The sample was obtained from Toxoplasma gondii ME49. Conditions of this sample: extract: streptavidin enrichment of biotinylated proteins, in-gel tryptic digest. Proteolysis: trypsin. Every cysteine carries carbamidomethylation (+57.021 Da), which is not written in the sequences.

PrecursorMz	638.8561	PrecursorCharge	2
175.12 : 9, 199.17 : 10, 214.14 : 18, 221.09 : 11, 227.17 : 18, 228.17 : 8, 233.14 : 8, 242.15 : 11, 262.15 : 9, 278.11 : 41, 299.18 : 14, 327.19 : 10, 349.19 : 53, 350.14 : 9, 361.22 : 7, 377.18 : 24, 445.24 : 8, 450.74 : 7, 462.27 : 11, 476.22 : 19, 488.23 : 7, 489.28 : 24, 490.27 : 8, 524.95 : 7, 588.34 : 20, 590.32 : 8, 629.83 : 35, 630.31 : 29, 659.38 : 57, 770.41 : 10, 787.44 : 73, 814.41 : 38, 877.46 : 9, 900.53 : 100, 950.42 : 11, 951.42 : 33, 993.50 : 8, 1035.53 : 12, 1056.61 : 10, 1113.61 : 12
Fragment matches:
y1 175.12
b2 221.09
LQ internal 242.15
y2 262.15
b3 278.11
a4 349.19
y3 361.22
b4 377.18
a5 462.27
b5 490.27
y5 588.34
y6 659.38
b8-H2O 770.41
y7 787.44
y8 900.53
y10 1056.61
Call: YGGVLQAVQVSR
Estimated probability: 99%
PTMs: none | Formula: C56H93N17O17 | Monoisotopic mass: 1275.6935 Da | Share of listed intensity explained: 56% | Cleavages seen: 9 of 11 | From protein: Myosin F (TGME49_278870, A0A125YRU2) | Residues: 744-755 | Protein's organism: Toxoplasma gondii